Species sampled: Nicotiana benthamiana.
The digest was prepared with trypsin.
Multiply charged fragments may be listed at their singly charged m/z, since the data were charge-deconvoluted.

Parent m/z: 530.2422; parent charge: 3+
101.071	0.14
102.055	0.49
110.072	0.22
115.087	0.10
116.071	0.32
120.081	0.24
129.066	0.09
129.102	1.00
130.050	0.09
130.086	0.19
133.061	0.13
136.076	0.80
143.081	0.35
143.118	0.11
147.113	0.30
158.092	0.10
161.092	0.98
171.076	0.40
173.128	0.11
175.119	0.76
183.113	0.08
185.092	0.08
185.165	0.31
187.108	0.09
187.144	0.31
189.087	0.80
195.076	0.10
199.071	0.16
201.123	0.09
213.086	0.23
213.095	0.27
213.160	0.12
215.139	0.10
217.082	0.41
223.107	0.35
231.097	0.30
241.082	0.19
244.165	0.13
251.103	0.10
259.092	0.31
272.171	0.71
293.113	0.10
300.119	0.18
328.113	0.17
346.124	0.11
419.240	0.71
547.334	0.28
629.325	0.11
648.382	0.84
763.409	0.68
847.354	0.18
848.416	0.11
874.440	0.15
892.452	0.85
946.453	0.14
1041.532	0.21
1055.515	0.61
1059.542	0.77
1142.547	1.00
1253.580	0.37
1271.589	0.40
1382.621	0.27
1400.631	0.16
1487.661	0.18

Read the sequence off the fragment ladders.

Neutral mass 1587.705 Da (precursor m/z 530.2422, 3+).

y ions in order from the C-terminus, measured from water plus a proton (19.018):
y1 175.119: +156.101 = R
y2 272.171: +97.052 = P
y3 419.240: +147.069 = F
y4 547.334: +128.094 = K
y5 648.382: +101.048 = T
y6 763.409: +115.027 = D
y7 892.452: +129.043 = E
y8 1055.515: +163.063 = Y
y9 1142.547: +87.032 = S
y10 1271.589: +129.042 = E
y11 1400.631: +129.042 = E
y12 1487.661: +87.030 = S
Beyond the last y ion, up to the whole peptide (MH+): 101.05 = T

The sequence assigned to this spectrum is TSEESYEDTKFPR, and its computed mass is 1587.705 Da.

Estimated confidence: high, 99%
Peak assignments: 102.055 -> imm(E); 120.081 -> imm(F); 136.076 -> imm(Y); 158.092 -> y1-NH3; 161.092 -> a2; 171.076 -> b2-H2O; 175.119 -> y1; 189.087 -> b2; 199.071 -> internal-SE-H2O; 217.082 -> internal-SE; 223.107 -> internal-SY-CO; 231.097 -> internal-EE-CO; 241.082 -> internal-EE-H2O; 251.103 -> internal-SY; 259.092 -> internal-EE; 272.171 -> y2; 293.113 -> internal-YE; 300.119 -> b3-H2O; 328.113 -> internal-SEE-H2O; 346.124 -> internal-SEE; 419.240 -> y3; 547.334 -> y4; 648.382 -> y5; 763.409 -> y6; 874.440 -> y7-H2O; 892.452 -> y7; 1055.515 -> y8; 1142.547 -> y9; 1253.580 -> y10-H2O; 1271.589 -> y10; 1382.621 -> y11-H2O; 1400.631 -> y11; 1487.661 -> y12